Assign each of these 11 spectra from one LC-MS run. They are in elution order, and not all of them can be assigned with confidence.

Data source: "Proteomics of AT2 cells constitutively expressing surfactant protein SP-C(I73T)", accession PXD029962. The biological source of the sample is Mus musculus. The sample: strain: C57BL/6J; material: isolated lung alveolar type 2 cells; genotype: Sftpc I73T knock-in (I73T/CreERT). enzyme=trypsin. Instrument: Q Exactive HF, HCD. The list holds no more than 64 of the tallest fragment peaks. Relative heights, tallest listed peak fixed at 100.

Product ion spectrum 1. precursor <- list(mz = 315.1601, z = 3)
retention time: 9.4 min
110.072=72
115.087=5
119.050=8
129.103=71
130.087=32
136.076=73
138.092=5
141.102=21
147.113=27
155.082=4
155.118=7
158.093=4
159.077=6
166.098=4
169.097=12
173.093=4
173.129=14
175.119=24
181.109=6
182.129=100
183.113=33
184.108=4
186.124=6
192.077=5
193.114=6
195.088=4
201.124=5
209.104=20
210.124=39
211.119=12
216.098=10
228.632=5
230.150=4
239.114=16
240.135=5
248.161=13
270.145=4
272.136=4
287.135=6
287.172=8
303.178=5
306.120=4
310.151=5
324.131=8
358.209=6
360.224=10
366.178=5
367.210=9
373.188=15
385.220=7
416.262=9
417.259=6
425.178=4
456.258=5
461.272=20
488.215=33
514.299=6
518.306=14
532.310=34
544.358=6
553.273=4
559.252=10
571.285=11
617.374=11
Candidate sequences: {"QVYD(-18.01)AHTK": "75%"}
Ions assigned: 110.072 -> imm. H; 129.103 -> y1-H2O; 130.087 -> y1-NH3; 136.076 -> imm. Y; 147.113 -> y1; 184.108 -> y3-H2O^2+; 193.114 -> y3^2+; 210.124 -> b2-H2O; 228.632 -> y4^2+; 230.150 -> y2-H2O; 248.161 -> y2; 306.120 -> int D(-18.01)AH; 310.151 -> int AHT; 367.210 -> y3-H2O; 373.188 -> b3-H2O; 385.220 -> y3; 456.258 -> y4; 488.215 -> b4; 553.273 -> y5; 559.252 -> b5

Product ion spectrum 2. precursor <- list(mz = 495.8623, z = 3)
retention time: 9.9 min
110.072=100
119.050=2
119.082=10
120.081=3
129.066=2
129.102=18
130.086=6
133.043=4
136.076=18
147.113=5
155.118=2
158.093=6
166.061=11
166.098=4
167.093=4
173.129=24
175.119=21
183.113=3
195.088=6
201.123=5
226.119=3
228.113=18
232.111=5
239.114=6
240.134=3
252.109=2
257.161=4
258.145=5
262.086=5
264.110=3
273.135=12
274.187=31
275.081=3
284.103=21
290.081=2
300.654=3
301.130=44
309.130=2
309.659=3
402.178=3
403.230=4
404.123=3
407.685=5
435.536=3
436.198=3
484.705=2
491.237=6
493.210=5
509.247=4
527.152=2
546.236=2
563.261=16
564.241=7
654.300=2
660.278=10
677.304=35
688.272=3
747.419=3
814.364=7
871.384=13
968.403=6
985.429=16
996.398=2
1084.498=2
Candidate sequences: {"TC(+57.02)VADESHAGC(+57.02)EK with a sodium ion in place of a proton (+21.982 Da) (unlocalised)": "40%"}
Ions assigned: 110.072 -> imm. H; 129.102 -> y1-H2O; 130.086 -> y1-NH3; 133.043 -> imm. C(cam); 147.113 -> y1; 258.145 -> y2-H2O; 262.086 -> b2; 493.210 -> y4; 546.236 -> y5-H2O; 564.241 -> y5

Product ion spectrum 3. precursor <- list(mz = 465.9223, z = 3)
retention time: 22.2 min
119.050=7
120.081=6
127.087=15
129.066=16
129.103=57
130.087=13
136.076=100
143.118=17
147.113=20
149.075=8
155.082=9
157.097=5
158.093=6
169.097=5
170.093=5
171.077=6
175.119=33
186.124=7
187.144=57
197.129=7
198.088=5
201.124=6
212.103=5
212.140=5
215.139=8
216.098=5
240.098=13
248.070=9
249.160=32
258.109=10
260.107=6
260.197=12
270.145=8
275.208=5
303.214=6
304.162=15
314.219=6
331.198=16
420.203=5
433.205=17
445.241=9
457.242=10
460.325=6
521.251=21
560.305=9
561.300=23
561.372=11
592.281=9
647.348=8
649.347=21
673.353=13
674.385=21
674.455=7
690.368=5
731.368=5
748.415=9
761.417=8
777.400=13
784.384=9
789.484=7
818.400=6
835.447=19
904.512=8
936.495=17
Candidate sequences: {"YLGGTDDLTK(+57.02)KK": "60%", "YLGGTDDLTKK(+57.02)K": "10%"}
Same sequence; the site is what is uncertain.
Ions assigned for the leading candidate: 129.103 -> y1-H2O; 130.087 -> y1-NH3; 136.076 -> imm. Y; 147.113 -> y1; 198.088 -> int GGT-H2O; 216.098 -> int GGT; 249.160 -> a2; 275.208 -> y2; 460.325 -> y3; 560.305 -> y10^2+; 561.372 -> y4; 674.455 -> y5; 789.484 -> y6; 904.512 -> y7

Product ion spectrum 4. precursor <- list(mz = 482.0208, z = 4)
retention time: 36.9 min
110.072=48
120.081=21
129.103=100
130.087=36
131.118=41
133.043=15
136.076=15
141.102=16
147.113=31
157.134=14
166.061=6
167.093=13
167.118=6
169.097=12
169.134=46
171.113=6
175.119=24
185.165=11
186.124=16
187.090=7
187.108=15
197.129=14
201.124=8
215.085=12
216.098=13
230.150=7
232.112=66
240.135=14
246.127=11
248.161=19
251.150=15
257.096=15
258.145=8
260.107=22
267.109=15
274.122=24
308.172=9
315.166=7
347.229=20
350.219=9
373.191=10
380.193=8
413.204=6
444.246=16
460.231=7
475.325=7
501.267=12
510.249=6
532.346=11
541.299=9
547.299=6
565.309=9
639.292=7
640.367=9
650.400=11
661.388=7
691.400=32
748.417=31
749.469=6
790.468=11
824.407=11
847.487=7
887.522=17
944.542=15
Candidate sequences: {"LC(+57.02)VLHEKTPVSEK(+57.02)VTK": "50%", "LC(+57.02)VLHEK(+57.02)TPVSEKVTK": "10%", "LC(+57.02)VLHEKTPVSE(+57.02)KVTK": "5%", "LC(+57.02)VLH(+57.02)EKTPVSEKVTK": "5%"}
Same sequence; the site is what is uncertain.
Ions assigned for the leading candidate: 110.072 -> imm. H; 129.103 -> y1-H2O; 130.087 -> y1-NH3; 133.043 -> imm. C(cam); 147.113 -> y1; 230.150 -> y2-H2O; 246.127 -> a2; 248.161 -> y2; 274.122 -> b2; 347.229 -> y3; 350.219 -> int VLH; 373.191 -> b3; 380.193 -> int LHE; 413.204 -> int PVSE; 501.267 -> int VSEK(+57.02); 510.249 -> int C(+57.02)VLH; 532.346 -> y4; 661.388 -> y5; 748.417 -> y6; 847.487 -> y7; 944.542 -> y8

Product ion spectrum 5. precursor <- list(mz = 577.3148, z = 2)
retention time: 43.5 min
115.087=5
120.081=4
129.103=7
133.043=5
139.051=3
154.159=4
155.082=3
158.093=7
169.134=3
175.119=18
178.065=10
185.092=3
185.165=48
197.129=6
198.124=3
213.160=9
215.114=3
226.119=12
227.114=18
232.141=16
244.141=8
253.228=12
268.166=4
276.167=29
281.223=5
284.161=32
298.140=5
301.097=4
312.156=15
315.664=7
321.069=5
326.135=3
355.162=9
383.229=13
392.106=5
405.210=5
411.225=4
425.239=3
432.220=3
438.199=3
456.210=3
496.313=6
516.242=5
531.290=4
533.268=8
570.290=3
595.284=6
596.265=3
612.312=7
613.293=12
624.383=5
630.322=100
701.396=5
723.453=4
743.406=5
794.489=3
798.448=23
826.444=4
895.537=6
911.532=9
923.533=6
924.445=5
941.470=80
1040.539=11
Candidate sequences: {"LVDT(-18.01)LPQETR": "75%", "LVD(-18.01)TLPQETR": "15%"}
Same sequence; the site is what is uncertain.
Ions assigned for the leading candidate: 158.093 -> y1-NH3; 169.134 -> int T(-18.01)L-CO; 175.119 -> y1; 185.165 -> a2; 197.129 -> int T(-18.01)L; 198.124 -> int PQ-CO; 213.160 -> b2; 226.119 -> int PQ; 276.167 -> y2; 298.140 -> int VDT(-18.01); 312.156 -> int DT(-18.01)L; 315.664 -> y5^2+; 355.162 -> int PQE; 383.229 -> a4; 405.210 -> y3; 411.225 -> b4; 456.210 -> int PQET; 516.242 -> y4-NH3; 533.268 -> y4; 612.312 -> y5-H2O; 613.293 -> y5-NH3; 630.322 -> y5; 743.406 -> y6; 826.444 -> y7; 924.445 -> y8-NH3; 941.470 -> y8; 1040.539 -> y9

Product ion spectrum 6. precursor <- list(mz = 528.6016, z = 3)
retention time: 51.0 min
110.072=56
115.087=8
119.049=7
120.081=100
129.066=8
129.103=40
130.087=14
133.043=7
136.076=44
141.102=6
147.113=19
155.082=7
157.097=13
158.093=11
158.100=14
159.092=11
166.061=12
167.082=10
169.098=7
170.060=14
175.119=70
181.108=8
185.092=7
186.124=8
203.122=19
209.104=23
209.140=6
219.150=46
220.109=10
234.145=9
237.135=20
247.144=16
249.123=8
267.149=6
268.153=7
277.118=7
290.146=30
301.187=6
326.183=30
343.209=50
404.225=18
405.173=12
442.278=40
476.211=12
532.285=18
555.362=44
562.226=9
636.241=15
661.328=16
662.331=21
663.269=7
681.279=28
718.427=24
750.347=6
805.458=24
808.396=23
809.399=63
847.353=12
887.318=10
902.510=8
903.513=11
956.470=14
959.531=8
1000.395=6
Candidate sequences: {"HATC(+57.02)GPGPSYLVPAR via the M+1 peak": "99%"}
Intensity explained: 41%
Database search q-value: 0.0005
Ions assigned: 110.072 -> imm. H; 133.043 -> imm. C(cam); 136.076 -> imm. Y; 158.093 -> y1-NH3; 175.119 -> y1; 181.108 -> a2; 209.104 -> b2; 326.183 -> y3-NH3; 343.209 -> y3; 442.278 -> y4; 555.362 -> y5; 663.269 -> b7-H2O; 681.279 -> b7; 718.427 -> y6; 805.458 -> y7; 847.353 -> b9-H2O; 902.510 -> y8; 903.513 -> y8 M+1; 959.531 -> y9

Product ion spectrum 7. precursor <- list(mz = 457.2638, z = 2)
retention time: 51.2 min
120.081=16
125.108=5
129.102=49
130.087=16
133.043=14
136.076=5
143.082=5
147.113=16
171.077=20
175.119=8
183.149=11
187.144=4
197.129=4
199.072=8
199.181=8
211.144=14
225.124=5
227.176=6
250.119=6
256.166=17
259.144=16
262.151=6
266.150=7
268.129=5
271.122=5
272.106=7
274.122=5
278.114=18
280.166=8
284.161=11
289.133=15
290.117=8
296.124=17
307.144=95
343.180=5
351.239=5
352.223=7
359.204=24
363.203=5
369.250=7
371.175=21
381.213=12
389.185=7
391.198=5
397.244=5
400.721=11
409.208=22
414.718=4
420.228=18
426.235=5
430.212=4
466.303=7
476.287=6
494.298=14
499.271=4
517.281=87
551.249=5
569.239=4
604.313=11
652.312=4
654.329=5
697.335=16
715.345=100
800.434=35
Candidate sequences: {"ILT(-18.01)SPLC(+57.02)K": "90%"}
Intensity explained: 55%
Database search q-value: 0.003
Ions assigned: 129.102 -> y1-H2O; 130.087 -> y1-NH3; 133.043 -> imm. C(cam); 147.113 -> y1; 199.181 -> a2; 227.176 -> b2; 250.119 -> int T(-18.01)SP-H2O; 259.144 -> y4^2+; 266.150 -> int LT(-18.01)S-H2O; 268.129 -> int T(-18.01)SP; 284.161 -> int LT(-18.01)S; 289.133 -> y2-H2O; 290.117 -> y2-NH3; 307.144 -> y2; 369.250 -> a4; 371.175 -> int PLC(+57.02); 381.213 -> int LT(-18.01)SP; 397.244 -> b4; 400.721 -> y7^2+; 420.228 -> y3; 466.303 -> a5; 476.287 -> b5-H2O; 494.298 -> b5; 499.271 -> y4-H2O; 517.281 -> y4; 604.313 -> y5; 800.434 -> y7

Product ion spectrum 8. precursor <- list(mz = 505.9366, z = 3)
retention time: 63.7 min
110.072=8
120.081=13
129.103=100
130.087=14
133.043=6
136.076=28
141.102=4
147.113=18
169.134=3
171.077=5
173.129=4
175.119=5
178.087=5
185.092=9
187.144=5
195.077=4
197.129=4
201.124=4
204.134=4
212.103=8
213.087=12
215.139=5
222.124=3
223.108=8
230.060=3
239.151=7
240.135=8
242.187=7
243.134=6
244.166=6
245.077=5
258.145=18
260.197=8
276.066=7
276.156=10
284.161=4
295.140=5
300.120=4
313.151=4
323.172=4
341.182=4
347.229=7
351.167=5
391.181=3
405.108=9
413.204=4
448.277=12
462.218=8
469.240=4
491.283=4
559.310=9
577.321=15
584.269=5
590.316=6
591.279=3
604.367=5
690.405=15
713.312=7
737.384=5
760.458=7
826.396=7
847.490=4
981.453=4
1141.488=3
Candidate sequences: {"QKT(-18.01)EDELLETSLK": "30%", "QKTED(-18.01)ELLETSLK": "30%", "QKTE(-18.01)DELLETSLK": "15%", "QKTEDE(-18.01)LLETSLK": "10%"}
Same sequence; the site is what is uncertain.
Ions assigned for the leading candidate: 129.103 -> y1-H2O; 130.087 -> y1-NH3; 147.113 -> y1; 239.151 -> b2-H2O; 240.135 -> b2-NH3; 242.187 -> y2-H2O; 260.197 -> y2; 323.172 -> b3-NH3; 341.182 -> int KT(-18.01)E; 347.229 -> y3; 448.277 -> y4; 469.240 -> b4; 559.310 -> y5-H2O; 577.321 -> y5; 584.269 -> b5; 690.405 -> y6; 713.312 -> b6; 826.396 -> b7

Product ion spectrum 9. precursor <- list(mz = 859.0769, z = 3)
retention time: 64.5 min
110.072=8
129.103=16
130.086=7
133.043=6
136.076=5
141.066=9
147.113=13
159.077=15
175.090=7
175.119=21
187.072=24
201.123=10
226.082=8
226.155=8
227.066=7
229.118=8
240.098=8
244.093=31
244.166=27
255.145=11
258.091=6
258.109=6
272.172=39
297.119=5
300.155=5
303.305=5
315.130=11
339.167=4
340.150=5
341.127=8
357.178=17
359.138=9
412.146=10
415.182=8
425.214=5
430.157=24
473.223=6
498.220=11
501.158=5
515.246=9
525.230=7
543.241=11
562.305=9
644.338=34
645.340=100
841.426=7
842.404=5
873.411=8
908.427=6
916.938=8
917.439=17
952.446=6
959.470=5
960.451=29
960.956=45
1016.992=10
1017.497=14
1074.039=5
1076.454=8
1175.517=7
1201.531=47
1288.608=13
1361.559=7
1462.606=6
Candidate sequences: {"GEQDLISN(+0.98)GQQVLVC(+57.02)NQEGSSRR": "75%", "GEQDLISNGQ(+0.98)QVLVC(+57.02)NQEGSSRR": "5%", "GEQDLISNGQQ(+0.98)VLVC(+57.02)NQEGSSRR": "5%"}
Same sequence; the site is what is uncertain.
Ions assigned for the leading candidate: 133.043 -> imm. C(cam); 159.077 -> a2; 175.119 -> y1; 187.072 -> b2; 297.119 -> b3-H2O; 315.130 -> b3; 357.178 -> int QDL; 412.146 -> b4-H2O; 430.157 -> b4; 515.246 -> a5; 525.230 -> b5-H2O; 543.241 -> b5; 562.305 -> y5; 908.427 -> y16-NH3^2+; 916.938 -> y16^2+; 960.451 -> y17^2+; 960.956 -> y17^2+ M+1; 1016.992 -> y18^2+; 1017.497 -> y18^2+ M+1; 1076.454 -> y9-NH3; 1175.517 -> y10-NH3; 1288.608 -> y11-NH3

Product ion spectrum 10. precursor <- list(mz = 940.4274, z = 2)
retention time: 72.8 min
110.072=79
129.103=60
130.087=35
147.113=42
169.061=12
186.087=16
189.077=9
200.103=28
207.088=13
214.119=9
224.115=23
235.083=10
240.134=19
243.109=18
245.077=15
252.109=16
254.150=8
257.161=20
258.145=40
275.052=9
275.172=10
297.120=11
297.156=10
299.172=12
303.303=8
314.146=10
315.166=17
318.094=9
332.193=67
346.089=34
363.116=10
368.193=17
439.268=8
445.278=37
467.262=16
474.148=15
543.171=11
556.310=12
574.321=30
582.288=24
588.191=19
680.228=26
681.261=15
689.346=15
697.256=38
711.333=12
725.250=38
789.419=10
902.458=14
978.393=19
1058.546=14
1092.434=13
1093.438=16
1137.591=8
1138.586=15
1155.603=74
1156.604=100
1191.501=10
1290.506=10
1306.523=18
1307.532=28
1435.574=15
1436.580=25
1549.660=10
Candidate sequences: {"C(+39.99)MAQNHPGVNVDELGQK": "75%"}
Ions assigned: 110.072 -> imm. H; 129.103 -> y1-H2O; 130.087 -> y1-NH3; 147.113 -> y1; 186.087 -> int GQ; 200.103 -> int AQ; 214.119 -> int VN; 224.115 -> int NH-CO; 243.109 -> int QN; 245.077 -> int DE; 252.109 -> int NH; 254.150 -> int PGV; 257.161 -> y2-H2O; 258.145 -> y2-NH3; 275.052 -> b2; 275.172 -> y2; 299.172 -> int LGQ; 314.146 -> int AQN; 315.166 -> y3-NH3; 318.094 -> a3; 332.193 -> y3; 346.089 -> b3; 368.193 -> int PGVN; 445.278 -> y4; 467.262 -> int PGVNV; 474.148 -> b4; 556.310 -> y5-H2O; 574.321 -> y5; 582.288 -> int PGVNVD; 588.191 -> b5; 689.346 -> y6; 697.256 -> a6; 725.250 -> b6; 902.458 -> y8; 978.393 -> b9; 1058.546 -> y10; 1092.434 -> b10; 1093.438 -> b10 M+1; 1137.591 -> y11-H2O; 1155.603 -> y11; 1156.604 -> y11 M+1; 1191.501 -> b11; 1306.523 -> b12; 1307.532 -> b12 M+1; 1435.574 -> b13; 1436.580 -> b13 M+1

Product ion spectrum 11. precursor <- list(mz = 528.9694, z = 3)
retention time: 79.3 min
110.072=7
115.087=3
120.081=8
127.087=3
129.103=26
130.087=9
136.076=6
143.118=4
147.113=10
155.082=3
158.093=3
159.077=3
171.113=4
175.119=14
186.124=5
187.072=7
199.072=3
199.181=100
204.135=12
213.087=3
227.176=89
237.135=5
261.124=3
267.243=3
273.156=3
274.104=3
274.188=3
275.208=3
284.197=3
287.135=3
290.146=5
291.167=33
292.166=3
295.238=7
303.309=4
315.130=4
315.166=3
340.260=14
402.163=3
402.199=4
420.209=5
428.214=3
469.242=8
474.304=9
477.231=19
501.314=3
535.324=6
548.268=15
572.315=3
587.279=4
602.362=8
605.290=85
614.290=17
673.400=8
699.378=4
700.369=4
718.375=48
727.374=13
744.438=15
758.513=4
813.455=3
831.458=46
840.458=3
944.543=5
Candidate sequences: {"QREAELLAAQSLVR via the M+1 peak": "90%"}
Intensity explained: 13%
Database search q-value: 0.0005
Ions assigned: 158.093 -> y1-NH3; 175.119 -> y1; 274.188 -> y2; 474.304 -> y4; 602.362 -> y5; 614.290 -> b5; 673.400 -> y6; 699.378 -> a6; 727.374 -> b6; 744.438 -> y7; 840.458 -> b7